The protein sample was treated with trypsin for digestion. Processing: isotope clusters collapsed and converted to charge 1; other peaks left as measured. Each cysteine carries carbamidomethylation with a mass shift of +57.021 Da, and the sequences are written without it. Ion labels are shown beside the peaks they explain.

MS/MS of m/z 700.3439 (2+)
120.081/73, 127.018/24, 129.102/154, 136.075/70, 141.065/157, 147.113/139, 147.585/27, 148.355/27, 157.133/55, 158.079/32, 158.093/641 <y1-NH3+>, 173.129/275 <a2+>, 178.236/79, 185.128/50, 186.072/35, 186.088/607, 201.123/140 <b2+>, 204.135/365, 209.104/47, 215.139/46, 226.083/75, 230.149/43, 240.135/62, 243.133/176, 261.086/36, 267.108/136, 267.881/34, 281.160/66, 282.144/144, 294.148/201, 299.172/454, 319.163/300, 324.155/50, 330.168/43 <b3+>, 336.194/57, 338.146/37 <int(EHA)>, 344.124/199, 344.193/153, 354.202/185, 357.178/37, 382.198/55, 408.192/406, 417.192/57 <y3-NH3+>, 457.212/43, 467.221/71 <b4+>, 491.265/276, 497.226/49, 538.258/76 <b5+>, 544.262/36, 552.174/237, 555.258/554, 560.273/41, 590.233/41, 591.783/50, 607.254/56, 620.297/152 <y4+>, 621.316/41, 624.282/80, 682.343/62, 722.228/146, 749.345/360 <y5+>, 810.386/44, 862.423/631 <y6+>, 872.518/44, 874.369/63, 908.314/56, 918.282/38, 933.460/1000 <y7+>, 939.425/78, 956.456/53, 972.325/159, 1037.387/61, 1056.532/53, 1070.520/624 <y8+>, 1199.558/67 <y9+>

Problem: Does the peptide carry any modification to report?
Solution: No, nothing to report.

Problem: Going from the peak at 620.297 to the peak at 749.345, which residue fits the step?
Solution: A residue mass of 129.043, that of glutamate (E), matches the observed gap of 129.048.

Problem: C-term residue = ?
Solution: The residue is arginine (R).

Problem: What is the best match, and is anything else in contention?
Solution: {"SIEHAIEWCVR": "99%"}